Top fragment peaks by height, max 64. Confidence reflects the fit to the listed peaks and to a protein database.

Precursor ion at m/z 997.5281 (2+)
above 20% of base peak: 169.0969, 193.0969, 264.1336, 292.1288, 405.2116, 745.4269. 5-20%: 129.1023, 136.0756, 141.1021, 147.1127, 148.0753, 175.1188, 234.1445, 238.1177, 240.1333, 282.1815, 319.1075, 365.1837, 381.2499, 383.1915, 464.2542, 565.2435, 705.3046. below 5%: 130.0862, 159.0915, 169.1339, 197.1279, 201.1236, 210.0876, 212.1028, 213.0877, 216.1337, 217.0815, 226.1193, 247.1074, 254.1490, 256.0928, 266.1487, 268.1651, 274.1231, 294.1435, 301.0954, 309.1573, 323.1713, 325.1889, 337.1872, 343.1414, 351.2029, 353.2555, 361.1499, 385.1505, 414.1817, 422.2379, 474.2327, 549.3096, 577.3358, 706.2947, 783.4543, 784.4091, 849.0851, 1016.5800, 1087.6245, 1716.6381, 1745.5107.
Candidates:
- (cam)-YAIC(cam)SALAASALPALVMSK - more likely than not, 75%
Neutral mass: 1993.042 Da
Ion assignments:
147.1127: y1
234.1445: y2
365.1837: y3
464.2542: y4
577.3358: y5
745.4269: y7
1016.5800: y10
1087.6245: y11
292.1288: b2
405.2116: b3
565.2435: b4
129.1023: y1-H2O
130.0862: y1-NH3
216.1337: y2-H2O
705.3046: b6-H2O
193.0969: a1
264.1336: a2
141.1021: PA-CO internal
169.0969: PA internal
274.1231: IC(cam) internal
282.1815: ALP internal
301.0954: C(cam)SA-H2O internal
319.1075: C(cam)SA internal
381.2499: PALV internal
136.0756: imm(Y)

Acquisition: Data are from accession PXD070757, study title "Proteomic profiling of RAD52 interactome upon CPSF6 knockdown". Taxonomy: Homo sapiens. Experimental condition: strain: HEK293T; material: cells; treatment: RAD52-FLAG bait; extract: anti-FLAG immunoprecipitation. Digestion: trypsin. The measurements used Q Exactive as the mass spectrometer and HCD for fragmentation.